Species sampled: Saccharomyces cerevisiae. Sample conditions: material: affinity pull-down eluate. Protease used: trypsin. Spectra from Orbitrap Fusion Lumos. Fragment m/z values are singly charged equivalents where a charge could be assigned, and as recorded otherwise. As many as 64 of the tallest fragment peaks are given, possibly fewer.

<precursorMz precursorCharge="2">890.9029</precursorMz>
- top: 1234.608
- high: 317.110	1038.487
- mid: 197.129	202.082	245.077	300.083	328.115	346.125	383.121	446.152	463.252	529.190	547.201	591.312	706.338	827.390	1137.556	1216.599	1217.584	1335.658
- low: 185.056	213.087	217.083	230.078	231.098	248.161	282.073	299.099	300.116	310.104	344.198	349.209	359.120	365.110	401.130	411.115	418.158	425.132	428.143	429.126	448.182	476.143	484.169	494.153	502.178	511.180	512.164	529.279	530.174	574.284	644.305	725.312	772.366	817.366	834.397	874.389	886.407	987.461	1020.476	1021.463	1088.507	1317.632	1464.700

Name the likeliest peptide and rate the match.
{"SNDETPVFGQDQNTTK": "99%"}

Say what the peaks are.
1234.608: y11 | 1038.487: y9 | 317.110: b3 | 1137.556: y10 | 202.082: b2 | 346.125: int(DET) | 1335.658: y12 | 706.338: y6 | 1217.584: y11-NH3 | 591.312: y5 | 300.083: b3-NH3 | 245.077: int(DE) | 1216.599: y11-H2O | 197.129: int(PV) | 547.201: b5 | 529.190: b5-H2O | 463.252: y4 | 446.152: b4 | 328.115: int(DET-H2O) | 574.284: y5-NH3 | 1021.463: y9-NH3 | 834.397: y7 | 213.087: int(ET-H2O) | 418.158: a4 | 530.174: b5-NH3 | 529.279: int(PVFGQ) | 230.078: int(ND) | 349.209: y3 | 248.161: y2 | 817.366: y7-NH3 | 644.305: int(PVFGQD) | 299.099: b3-H2O | 428.143: b4-H2O | 874.389: y8-NH3 | 344.198: int(PVF) | 429.126: b4-NH3 | 231.098: int(ET) | 1020.476: y9-H2O | 1464.700: y13 | 448.182: int(FGQD) | 217.083: int(DE-CO) | 359.120: int(NDE) | 185.056: b2-NH3 | 725.312: b7-H2O

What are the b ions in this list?
b2, b3, b4 and b5.

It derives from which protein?
Protein transport protein YOS1 (YOS1, Q3E834), residues 37 to 52.

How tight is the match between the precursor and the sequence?
Calc. m/z 890.9028, error +0.1 ppm.